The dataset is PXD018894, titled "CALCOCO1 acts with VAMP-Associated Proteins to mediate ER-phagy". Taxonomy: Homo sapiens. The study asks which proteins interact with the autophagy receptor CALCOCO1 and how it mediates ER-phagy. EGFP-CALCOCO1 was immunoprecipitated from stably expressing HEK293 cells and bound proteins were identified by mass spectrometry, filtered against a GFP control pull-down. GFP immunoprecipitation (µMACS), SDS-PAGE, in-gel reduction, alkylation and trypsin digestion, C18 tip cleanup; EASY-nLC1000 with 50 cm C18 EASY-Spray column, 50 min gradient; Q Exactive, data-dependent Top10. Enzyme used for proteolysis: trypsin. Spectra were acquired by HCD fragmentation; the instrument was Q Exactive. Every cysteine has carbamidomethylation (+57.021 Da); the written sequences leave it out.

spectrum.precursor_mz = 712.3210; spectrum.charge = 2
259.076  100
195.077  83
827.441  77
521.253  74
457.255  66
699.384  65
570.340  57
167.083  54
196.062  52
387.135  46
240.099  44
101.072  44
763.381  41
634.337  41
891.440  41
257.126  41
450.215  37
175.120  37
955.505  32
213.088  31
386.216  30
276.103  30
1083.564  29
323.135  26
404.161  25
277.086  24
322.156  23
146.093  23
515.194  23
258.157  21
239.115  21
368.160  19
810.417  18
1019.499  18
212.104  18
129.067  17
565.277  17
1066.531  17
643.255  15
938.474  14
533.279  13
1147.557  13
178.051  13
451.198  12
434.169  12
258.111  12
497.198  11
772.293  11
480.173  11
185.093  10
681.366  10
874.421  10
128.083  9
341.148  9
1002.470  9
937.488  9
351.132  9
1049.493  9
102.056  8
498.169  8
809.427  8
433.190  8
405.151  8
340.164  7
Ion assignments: imm. Q (101.072), a1 (102.056), y1 (175.120), b2-CH4SO (213.088), y2-CH4SO (258.157), b2-H2O (259.076), b2 (277.086), y2 (322.156), b3-CH4SO (341.148), y3-CH4SO (386.216), b3-H2O (387.135), int(M[Oxidation]QQ) (404.161), y3-NH3 (433.190), y3 (450.215), y4-CH4SO (457.255), b4-H2O (515.194), y4 (521.253), y9-H2O++ (565.277), y5-CH4SO (570.340), y5 (634.337), b5-H2O (643.255), y6-CH4SO (699.384), y6 (763.381), b6-H2O (772.293), y7-CH4SO (827.441), y7-NH3 (874.421), y7 (891.440), y8-CH4SO (955.505), y8-NH3 (1002.470), y8 (1019.499), y9-CH4SO (1083.564), y9 (1147.557)
Proposed peptide: EM[Oxidation]QQQELAQM[Oxidation]R (very high, 99%)
Modifications: oxidation on M2 and oxidation on M10 | Chemical formula: C55H94N18O22S2 | Explained intensity: 63% | Cleavages seen: 9 of 10 | Protein match: Transcription initiation factor TFIID subunit 4 (TAF4, O00268) | Protein's organism: Homo sapiens | Neutral mass: 1422.627 Da | Order not fixed by the main ion series: E1-M2